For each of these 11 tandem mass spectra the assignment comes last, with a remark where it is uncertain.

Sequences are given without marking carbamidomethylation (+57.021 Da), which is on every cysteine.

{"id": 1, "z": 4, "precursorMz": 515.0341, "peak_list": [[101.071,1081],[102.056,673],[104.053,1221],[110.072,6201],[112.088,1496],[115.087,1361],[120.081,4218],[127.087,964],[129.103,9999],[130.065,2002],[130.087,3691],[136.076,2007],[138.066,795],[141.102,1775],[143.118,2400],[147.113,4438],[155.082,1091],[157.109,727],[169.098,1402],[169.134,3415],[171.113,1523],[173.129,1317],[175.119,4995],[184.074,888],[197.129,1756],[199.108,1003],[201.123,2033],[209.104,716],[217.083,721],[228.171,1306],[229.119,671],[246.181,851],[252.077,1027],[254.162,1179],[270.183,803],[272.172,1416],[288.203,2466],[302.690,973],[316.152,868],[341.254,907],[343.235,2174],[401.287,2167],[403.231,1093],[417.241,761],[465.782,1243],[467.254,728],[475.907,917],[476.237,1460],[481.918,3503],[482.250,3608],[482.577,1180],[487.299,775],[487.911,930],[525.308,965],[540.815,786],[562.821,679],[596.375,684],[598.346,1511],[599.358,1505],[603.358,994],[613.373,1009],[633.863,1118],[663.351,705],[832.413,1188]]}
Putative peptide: VKIPTGPAATSRPVS[Phospho]TAPVK, 0.40; VKIPTGPAATSRPVST[Phospho]APVK, 0.25; VKIPTGPAATS[Phospho]RPVSTAPVK, 0.20; VKIPTGPAAT[Phospho]SRPVSTAPVK, 0.15
Localization is not certain.
Neutral mass: 2056.107 Da
Annotated peaks (best match):
147.113	y1+
246.181	y2+
343.235	y3+
228.171	b2+
341.254	b3+
270.183	b5++
596.375	b6+
129.103	y1-H2O+
130.087	y1-NH3+
562.821	y11-H3PO4++
598.346	y12-H3PO4++
633.863	y13-H3PO4++
112.088	immonium R-NH3

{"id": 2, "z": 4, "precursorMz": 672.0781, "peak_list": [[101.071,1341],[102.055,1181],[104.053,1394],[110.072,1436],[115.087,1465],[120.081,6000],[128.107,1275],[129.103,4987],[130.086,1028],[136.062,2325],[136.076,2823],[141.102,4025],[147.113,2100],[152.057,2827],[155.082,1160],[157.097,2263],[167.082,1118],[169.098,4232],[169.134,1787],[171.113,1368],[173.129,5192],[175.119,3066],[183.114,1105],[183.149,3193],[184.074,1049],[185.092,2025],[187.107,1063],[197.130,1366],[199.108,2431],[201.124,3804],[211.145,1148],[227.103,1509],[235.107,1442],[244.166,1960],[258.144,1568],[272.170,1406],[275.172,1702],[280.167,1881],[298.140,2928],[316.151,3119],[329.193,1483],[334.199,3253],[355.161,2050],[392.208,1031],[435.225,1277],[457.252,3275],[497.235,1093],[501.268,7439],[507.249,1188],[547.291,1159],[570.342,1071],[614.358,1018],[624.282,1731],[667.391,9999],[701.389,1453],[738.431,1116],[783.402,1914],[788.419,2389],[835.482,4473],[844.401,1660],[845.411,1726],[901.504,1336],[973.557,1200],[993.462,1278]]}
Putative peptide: unassigned
Neutral mass: 2684.283 Da

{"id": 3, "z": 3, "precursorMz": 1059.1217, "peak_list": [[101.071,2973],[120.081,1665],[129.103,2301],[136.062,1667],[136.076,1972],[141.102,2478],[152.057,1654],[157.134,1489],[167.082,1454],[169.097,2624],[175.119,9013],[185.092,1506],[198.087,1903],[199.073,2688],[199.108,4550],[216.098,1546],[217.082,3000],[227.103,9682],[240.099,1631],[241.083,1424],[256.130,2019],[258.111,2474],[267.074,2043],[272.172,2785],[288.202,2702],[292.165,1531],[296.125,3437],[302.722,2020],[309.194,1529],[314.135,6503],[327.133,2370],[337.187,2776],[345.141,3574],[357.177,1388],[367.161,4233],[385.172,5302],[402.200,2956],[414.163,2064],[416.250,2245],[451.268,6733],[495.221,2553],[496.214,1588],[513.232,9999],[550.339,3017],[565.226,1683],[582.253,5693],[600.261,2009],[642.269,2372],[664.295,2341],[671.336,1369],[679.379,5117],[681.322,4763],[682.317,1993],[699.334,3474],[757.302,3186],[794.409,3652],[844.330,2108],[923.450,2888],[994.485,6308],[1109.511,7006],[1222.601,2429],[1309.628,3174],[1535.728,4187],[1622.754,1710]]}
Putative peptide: S[Phospho]VSEQSVPESAQEDSPESLDAEDEVYIR, 0.40; SVS[Phospho]EQSVPESAQEDSPESLDAEDEVYIR, 0.35; SVSEQS[Phospho]VPESAQEDSPESLDAEDEVYIR, 0.10; SVSEQSVPESAQEDS[Phospho]PESLDAEDEVYIR, 0.10
Localization is not certain.
Neutral mass: 3174.343 Da
Annotated peaks (best match):
175.119	y1+
288.202	y2+
451.268	y3+
550.339	y4+
679.379	y5+
794.409	y6+
923.450	y7+
994.485	y8+
1109.511	y9+
1222.601	y10+
1309.628	y11+
1535.728	y13+
1622.754	y14+
267.074	b2+
169.097	b2-H3PO4+
256.130	b3-H3PO4+
385.172	b4-H3PO4+
513.232	b5-H3PO4+
600.261	b6-H3PO4+
699.334	b7-H3PO4+
167.082	int SP-H2O
185.092	int SP
198.087	int QS-H2O
199.073	int SE-H2O
199.108	int PE-CO
216.098	int QS
217.082	int SE
227.103	int PE
240.099	int EQ-H2O
258.111	int EQ
296.125	int PES-H2O
314.135	int PES
327.133	int SEQ-H2O
345.141	int SEQ
642.269	int PESAQE
101.071	immonium Q
136.076	immonium Y

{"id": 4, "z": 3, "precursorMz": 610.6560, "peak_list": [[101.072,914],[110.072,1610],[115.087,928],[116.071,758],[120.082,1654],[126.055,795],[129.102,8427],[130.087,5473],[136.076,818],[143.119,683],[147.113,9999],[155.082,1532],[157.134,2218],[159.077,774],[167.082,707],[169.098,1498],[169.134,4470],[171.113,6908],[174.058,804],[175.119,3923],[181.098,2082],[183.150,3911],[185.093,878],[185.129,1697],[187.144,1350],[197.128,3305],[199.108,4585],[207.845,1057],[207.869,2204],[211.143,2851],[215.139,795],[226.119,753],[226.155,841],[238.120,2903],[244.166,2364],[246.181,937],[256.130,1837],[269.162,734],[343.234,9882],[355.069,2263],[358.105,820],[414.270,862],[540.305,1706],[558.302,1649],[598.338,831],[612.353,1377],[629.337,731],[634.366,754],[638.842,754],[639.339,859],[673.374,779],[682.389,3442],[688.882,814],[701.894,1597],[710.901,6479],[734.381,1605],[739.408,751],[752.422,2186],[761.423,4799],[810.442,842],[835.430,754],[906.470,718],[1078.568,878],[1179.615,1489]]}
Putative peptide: no reliable match
Neutral mass: 1828.946 Da

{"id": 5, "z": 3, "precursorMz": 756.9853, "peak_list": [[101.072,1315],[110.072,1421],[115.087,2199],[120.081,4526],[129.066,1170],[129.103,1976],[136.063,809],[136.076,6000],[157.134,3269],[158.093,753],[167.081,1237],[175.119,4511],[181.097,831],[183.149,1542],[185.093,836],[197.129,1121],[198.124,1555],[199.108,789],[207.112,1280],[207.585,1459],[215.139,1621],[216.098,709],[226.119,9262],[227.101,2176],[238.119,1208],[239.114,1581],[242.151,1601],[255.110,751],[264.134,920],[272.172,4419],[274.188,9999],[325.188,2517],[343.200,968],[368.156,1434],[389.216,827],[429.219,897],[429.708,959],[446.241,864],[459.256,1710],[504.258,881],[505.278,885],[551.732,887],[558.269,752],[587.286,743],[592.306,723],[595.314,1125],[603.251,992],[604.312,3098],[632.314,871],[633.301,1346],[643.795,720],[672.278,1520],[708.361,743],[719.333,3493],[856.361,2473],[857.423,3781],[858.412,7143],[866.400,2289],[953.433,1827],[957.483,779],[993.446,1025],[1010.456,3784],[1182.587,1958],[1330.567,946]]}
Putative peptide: GAITGNETAS[Phospho]NYGSFDNTDVR, 0.60; GAITGNET[Phospho]ASNYGSFDNTDVR, 0.30; GAITGNETASNY[Phospho]GSFDNTDVR, 0.10
Localization is not certain.
Neutral mass: 2267.934 Da
Annotated peaks (best match):
175.119	y1+
274.188	y2+
389.216	y3+
604.312	y5+
719.333	y6+
866.400	y7+
953.433	y8+
1010.456	y9+
129.066	b2+
242.151	b3+
343.200	b4+
158.093	y1-NH3+
325.188	b4-H2O+
101.072	a2+
120.081	immonium F
136.076	immonium Y

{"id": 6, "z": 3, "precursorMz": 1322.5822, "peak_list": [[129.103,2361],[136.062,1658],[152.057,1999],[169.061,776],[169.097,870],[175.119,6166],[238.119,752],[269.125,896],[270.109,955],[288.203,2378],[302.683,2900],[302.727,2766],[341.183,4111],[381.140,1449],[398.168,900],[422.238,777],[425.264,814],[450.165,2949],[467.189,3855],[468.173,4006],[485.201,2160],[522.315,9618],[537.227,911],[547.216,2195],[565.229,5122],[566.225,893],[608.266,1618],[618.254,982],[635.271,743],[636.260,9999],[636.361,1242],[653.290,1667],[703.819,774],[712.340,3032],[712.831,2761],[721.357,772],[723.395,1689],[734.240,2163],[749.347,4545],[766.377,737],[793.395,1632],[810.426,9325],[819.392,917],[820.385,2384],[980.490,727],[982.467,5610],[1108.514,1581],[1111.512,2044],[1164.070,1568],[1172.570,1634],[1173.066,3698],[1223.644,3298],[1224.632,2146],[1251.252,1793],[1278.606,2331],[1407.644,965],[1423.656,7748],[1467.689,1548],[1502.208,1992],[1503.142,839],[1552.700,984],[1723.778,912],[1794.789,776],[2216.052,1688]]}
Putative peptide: unassigned
Neutral mass: 3964.725 Da

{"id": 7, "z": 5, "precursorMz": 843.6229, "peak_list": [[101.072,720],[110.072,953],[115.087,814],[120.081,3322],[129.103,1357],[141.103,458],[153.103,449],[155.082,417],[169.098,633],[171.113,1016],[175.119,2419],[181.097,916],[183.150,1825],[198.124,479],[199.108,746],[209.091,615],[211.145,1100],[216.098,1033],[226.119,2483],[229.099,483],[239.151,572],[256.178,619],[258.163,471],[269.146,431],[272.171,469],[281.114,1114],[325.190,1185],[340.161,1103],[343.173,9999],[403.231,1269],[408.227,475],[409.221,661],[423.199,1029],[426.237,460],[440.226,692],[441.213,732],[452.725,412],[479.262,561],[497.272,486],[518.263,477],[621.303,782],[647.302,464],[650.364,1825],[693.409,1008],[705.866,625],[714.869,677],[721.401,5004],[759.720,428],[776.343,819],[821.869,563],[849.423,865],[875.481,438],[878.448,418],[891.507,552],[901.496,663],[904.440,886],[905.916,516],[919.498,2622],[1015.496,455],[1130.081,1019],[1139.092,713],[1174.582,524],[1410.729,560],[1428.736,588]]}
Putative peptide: no reliable match
Neutral mass: 4213.078 Da

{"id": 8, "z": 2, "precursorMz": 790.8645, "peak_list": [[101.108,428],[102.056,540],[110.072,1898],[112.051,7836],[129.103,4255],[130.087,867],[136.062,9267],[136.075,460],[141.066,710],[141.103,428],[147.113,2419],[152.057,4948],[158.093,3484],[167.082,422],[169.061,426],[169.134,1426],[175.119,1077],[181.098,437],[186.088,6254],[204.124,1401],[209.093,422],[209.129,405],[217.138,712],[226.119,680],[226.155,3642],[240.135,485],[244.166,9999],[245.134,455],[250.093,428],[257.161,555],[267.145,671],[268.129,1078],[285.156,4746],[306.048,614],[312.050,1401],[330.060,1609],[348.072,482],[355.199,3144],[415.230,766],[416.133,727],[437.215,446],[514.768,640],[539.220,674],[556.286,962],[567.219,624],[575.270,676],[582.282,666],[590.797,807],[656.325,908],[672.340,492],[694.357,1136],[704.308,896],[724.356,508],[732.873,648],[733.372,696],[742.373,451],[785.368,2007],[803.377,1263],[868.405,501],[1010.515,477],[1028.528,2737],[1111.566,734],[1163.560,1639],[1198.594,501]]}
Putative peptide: NAVST[Phospho]PKVESDEPK, 0.95
Calculated monoisotopic mass: 1579.7131 Da; Intensity explained: 53%; Backbone bonds with an ion: 8 of 13; Neutral mass: 1579.714 Da
Annotated peaks:
147.113	y1+
244.166	y2+
575.270	y5+
704.308	y6+
803.377	y7+
1028.528	y9+
514.768	y9++
186.088	b2+
285.156	b3+
129.103	y1-H2O+
130.087	y1-NH3+
226.155	y2-H2O+
355.199	y3-H2O+
785.368	y7-H2O+
1010.515	y9-H2O+
1111.566	y10-H3PO4+
556.286	y10-H3PO4++
1198.594	y11-H3PO4+
169.061	b2-NH3+
267.145	b3-H2O+
268.129	b3-NH3+
158.093	a2+
257.161	a3+
656.325	int PKVESD
101.108	immonium K
102.056	immonium E

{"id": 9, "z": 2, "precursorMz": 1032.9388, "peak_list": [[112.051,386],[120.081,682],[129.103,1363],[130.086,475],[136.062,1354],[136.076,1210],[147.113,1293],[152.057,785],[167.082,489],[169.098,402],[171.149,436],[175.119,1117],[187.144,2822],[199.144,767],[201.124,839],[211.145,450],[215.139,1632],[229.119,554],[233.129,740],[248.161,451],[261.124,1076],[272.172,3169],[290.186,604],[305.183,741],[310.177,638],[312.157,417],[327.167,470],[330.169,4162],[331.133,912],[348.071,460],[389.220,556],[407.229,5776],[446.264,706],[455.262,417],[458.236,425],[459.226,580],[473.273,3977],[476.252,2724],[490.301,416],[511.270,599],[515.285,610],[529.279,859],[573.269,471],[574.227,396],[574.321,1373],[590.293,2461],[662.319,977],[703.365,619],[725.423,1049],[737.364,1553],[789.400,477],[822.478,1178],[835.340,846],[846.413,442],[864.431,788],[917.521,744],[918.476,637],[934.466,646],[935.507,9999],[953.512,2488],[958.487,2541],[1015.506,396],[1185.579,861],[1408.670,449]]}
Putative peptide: TIDLTS[Phospho]AGST[Phospho]PSAETPAGTK, 0.40; TIDLTS[Phospho]AGS[Phospho]TPSAETPAGTK, 0.20; TIDLT[Phospho]SAGST[Phospho]PSAETPAGTK, 0.20; TIDLT[Phospho]SAGS[Phospho]TPSAETPAGTK, 0.10
Localization is not certain.
Neutral mass: 2063.863 Da
Annotated peaks (best match):
147.113	y1+
248.161	y2+
305.183	y3+
473.273	y5+
574.321	y6+
703.365	y7+
958.487	y10+
215.139	b2+
330.169	b3+
129.103	y1-H2O+
130.086	y1-NH3+
455.262	y5-H2O+
1185.579	y13-H3PO4+
312.157	b3-H2O+
187.144	a2+
327.167	int TPAG

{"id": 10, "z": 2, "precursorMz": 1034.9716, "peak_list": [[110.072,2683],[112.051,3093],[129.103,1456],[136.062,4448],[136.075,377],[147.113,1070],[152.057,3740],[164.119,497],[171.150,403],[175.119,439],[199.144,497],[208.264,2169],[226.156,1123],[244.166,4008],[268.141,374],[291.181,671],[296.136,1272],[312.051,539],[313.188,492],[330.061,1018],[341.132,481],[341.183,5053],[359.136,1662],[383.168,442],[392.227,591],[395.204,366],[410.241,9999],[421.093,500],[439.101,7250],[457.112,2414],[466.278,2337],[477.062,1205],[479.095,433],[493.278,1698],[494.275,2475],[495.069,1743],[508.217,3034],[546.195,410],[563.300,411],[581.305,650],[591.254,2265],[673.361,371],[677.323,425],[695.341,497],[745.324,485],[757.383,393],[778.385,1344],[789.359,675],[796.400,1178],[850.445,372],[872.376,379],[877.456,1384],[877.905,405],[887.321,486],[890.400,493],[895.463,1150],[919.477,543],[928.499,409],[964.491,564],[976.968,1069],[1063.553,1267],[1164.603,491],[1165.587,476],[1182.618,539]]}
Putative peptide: VVTGHSNTVSVTPTT[Phospho]PS[Phospho]PK, 0.95
Calculated monoisotopic mass: 2067.9279 Da; Intensity explained: 50%; Backbone bonds with an ion: 10 of 18; Neutral mass: 2067.929 Da
Annotated peaks:
147.113	y1+
244.166	y2+
508.217	y4+
887.321	y7+
199.144	b2+
494.275	b5+
581.305	b6+
695.341	b7+
796.400	b8+
895.463	b9+
1182.618	b12+
129.103	y1-H2O+
226.156	y2-H2O+
313.188	y3-H3PO4+
410.241	y4-H3PO4+
591.254	y5-H3PO4+
789.359	y7-H3PO4+
890.400	y8-H3PO4+
563.300	b6-H2O+
778.385	b8-H2O+
877.456	b9-H2O+
964.491	b10-H2O+
1063.553	b11-H2O+
1164.603	b12-H2O+
1165.587	b12-NH3+
171.150	a2+
466.278	a5+
296.136	int TGH
383.168	int TGHS
395.204	int VTGH
110.072	immonium H

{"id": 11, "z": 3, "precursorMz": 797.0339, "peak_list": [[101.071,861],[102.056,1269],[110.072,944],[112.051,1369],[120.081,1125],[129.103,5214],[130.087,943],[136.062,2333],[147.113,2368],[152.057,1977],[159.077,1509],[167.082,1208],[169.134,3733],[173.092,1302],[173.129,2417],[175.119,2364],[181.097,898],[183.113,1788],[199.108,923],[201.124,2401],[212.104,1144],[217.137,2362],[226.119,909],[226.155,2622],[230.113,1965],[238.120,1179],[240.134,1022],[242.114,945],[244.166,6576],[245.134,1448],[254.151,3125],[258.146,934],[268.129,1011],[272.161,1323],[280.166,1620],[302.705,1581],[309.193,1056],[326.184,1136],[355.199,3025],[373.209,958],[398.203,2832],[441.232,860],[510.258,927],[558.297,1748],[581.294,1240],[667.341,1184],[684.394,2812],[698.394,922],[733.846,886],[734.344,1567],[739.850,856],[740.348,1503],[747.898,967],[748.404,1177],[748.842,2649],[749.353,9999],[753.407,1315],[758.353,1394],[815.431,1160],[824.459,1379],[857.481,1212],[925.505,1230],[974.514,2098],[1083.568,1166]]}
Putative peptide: unidentified
Neutral mass: 2388.080 Da

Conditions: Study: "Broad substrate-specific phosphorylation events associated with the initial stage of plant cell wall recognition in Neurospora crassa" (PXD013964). Sample origin: Neurospora crassa. Acquisition was done on Q Exactive.